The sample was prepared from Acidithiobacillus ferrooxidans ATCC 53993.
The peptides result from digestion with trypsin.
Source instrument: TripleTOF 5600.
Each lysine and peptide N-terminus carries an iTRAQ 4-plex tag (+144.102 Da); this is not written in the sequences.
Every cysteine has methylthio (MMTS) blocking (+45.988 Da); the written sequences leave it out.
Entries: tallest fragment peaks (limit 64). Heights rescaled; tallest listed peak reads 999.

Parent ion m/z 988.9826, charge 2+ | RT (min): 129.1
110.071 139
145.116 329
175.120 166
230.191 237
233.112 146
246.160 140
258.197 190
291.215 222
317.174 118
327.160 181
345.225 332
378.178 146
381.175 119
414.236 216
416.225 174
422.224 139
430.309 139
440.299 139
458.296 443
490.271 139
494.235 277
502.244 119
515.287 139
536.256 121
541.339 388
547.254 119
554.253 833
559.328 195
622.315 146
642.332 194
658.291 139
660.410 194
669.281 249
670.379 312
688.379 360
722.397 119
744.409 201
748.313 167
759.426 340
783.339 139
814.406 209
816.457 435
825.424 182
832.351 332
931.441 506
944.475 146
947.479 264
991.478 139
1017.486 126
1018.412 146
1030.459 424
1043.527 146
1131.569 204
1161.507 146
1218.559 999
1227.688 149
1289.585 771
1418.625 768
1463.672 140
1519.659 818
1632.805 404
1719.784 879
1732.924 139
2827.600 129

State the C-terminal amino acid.
That is arginine (R).

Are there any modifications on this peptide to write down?
Nope.

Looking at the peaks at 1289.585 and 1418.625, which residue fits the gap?
The spacing of 129.040 matches glutamate (E), whose residue mass is 129.043.

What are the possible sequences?
ISLTEAGMVVYDYSER 99%

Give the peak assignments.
{"y1": 175.120, "b1": 258.197, "b2": 345.225, "a3": 430.309, "b3-H2O": 440.299, "y4-H2O": 536.256, "b4-H2O": 541.339, "y4": 554.253, "y5": 669.281, "b5-H2O": 670.379, "b6": 759.426, "b7": 816.457, "y6": 832.351, "y9": 1161.507, "y10": 1218.559, "y11": 1289.585, "y12": 1418.625, "y13": 1519.659, "y15": 1719.784}

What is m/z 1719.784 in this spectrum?
Assignment for m/z 1719.784: y15, i.e. the last 15 residues (SLTEAGMVVYDYSER), charge 1+.

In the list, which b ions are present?
b1, b2, b6 and b7.

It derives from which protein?
LysR family transcriptional regulator (DN052_09010, A0A2W1KMQ3), residues 55 to 70.